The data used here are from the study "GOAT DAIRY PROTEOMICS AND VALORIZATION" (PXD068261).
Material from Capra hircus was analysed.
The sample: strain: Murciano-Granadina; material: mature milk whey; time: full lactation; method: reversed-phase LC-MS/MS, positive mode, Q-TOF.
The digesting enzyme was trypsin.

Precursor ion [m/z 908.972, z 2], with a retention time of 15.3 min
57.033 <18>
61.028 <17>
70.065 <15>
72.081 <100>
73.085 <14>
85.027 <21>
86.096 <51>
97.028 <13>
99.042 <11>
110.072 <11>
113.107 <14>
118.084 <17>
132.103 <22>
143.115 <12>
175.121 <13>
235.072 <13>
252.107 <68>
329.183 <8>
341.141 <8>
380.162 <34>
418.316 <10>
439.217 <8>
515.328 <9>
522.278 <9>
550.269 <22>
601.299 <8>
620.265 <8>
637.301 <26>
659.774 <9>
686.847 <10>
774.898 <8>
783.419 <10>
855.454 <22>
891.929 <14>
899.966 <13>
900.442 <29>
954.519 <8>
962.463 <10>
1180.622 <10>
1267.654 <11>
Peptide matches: {"NHQGLSPEVPNENLLR": "high"}
PTMs: none; Formula: C77H125N25O26; Share of listed intensity explained: 69%; Backbone bonds with an ion: 8 of 15; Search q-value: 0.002; Termini: one end was not made by the enzyme; Residues whose order the peaks leave open: N1-H2, G4-L5, P7-E8, P10-E12, N13-L15
Peak assignments: 72.081 V immonium; 252.107 b2; 86.096 L/I immonium; 380.162 b3; 900.442 prec-NH3++; 637.301 b6; 855.454 y7; 550.269 b5; 70.065 P immonium; 73.085 V immonium M+1; 175.121 y1; 899.966 prec-H2O++; 110.072 H immonium; 1267.654 y11; 962.463 b9; 783.419 y14++; 1180.622 y10; 522.278 a5; 515.328 y4; 341.141 int. PNE; 774.898 y14-NH3++; 954.519 y8; 620.265 b6-NH3